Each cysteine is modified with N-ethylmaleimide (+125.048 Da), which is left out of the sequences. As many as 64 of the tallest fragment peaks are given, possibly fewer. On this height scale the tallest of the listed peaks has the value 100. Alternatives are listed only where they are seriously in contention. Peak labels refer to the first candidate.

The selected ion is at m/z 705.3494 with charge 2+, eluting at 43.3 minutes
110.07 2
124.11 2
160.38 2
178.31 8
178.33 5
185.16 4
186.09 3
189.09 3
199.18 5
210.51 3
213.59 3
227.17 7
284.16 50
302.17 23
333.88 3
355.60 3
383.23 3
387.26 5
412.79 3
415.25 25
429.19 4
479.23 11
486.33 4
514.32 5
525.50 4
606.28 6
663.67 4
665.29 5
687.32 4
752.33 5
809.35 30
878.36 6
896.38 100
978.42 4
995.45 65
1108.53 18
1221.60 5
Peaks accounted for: {"y4": 479.23, "y6": 665.29, "y7": 752.33, "y8": 809.35, "y9": 896.38, "y10": 995.45, "y11": 1108.53, "y12": 1221.60, "b2": 189.09, "b3": 302.17, "b4": 415.25, "b5": 514.32, "y9-H2O": 878.36, "y10-NH3": 978.42, "b3-H2O": 284.16, "a4": 387.26, "a5": 486.33, "int LL-CO": 199.18, "int LL": 227.17}
Match: STLLVSGSADNSMK (99%)
Chemical formula: C57H100N16O23S
Calculated mass: 1408.6868 Da
Precursor error: -1.8 ppm
Matched intensity: 85%
Backbone bonds with an ion: 8 of 13
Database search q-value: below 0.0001
Precursor neutral mass: 1408.684 Da

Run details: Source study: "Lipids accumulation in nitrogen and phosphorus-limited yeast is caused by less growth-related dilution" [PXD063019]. Species listed for the study: Yarrowia lipolytica and Rhodotorula toruloides. Recorded for this sample: strain: IFO0880; material: cells; method: label-free data-dependent acquisition, Orbitrap Fusion Lumos. The digesting enzyme was trypsin. Fragmentation used: HCD.